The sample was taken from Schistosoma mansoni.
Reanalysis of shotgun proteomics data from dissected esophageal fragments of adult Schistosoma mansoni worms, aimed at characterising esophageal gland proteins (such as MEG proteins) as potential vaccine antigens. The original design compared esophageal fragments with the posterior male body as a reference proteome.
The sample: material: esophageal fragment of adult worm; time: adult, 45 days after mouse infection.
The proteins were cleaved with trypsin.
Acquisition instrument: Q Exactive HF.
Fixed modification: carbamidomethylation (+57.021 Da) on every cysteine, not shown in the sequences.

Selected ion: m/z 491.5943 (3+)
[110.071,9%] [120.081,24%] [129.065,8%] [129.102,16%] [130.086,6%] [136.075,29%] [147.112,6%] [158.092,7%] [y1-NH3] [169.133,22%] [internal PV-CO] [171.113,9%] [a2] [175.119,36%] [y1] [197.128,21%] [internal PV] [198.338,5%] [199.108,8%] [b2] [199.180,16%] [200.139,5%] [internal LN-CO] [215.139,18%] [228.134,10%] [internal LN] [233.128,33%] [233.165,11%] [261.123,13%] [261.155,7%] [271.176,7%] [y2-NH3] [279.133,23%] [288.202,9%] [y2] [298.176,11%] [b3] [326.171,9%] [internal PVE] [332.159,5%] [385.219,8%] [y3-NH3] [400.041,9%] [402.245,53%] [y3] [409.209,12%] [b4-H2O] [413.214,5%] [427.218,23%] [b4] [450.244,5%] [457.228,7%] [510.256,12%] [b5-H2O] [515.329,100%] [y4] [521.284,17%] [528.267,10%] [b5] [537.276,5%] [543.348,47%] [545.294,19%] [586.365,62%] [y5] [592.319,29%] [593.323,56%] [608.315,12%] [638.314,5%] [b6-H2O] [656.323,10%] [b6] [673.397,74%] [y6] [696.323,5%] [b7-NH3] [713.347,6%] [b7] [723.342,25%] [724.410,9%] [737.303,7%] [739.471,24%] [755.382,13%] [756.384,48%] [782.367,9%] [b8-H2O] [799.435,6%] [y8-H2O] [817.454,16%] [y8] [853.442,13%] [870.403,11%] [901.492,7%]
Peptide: TPVETQGSSALNLR
Reliability: 99%
Elemental formula: C61H105N19O23; Theoretical neutral mass: 1471.7631 Da; Mass error: -1.4 ppm; From protein: Isocitrate dehydrogenase [NAD] subunit, mitochondrial (A0A3Q0KCX7); Taxon: Schistosoma mansoni; Order taken from the database: T1-P2
Likely interfering peptide: GAPYAAFAGR/2 at m/z 490.75, with b2 129.065, y4 450.244, y5 521.284, y6 592.319, y7 755.382